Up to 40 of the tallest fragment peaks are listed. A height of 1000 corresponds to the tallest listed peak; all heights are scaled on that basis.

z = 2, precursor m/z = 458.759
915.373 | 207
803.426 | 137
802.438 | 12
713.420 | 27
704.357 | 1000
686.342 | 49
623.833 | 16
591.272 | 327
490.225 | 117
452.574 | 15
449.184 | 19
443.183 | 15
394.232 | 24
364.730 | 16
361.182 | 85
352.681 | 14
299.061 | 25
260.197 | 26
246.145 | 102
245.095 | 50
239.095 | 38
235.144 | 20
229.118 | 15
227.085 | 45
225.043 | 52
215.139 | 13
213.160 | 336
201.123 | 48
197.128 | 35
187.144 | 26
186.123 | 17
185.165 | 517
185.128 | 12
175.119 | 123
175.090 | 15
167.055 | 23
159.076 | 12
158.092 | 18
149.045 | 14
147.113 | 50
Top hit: LVLTEGER
Assignment confidence: 0.99
Close rivals: none found
Chemical formula: C39H69N11O14
Intensity explained: 75%
Backbone bonds with an ion: 6 of 7
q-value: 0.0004
Source protein: HECT domain E3 ubiquitin protein ligase 4 (Hectd4, E9Q2E4)
Species: Mus musculus
Labelled peaks:
158.092 y1-17
175.119 y1
185.165 a2
187.144 int LT-28
197.128 int LT-18
213.160 b2
215.139 int LT
352.681 y6^2+
361.182 y3
490.225 y4
591.272 y5
686.342 y6-18
704.357 y6
803.426 y7

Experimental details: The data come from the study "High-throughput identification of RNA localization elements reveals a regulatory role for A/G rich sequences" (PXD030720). The sample derives from Mus musculus. Recorded for this sample: material: RNA pull-down eluate from differentiated neuronal cell lysate; extract: desthiobiotinylated RNA affinity purification. Enzymatic digestion was performed using trypsin. The instrument was Q Exactive HF. Fragments with a clear isotope pattern were recalculated as singly charged ions.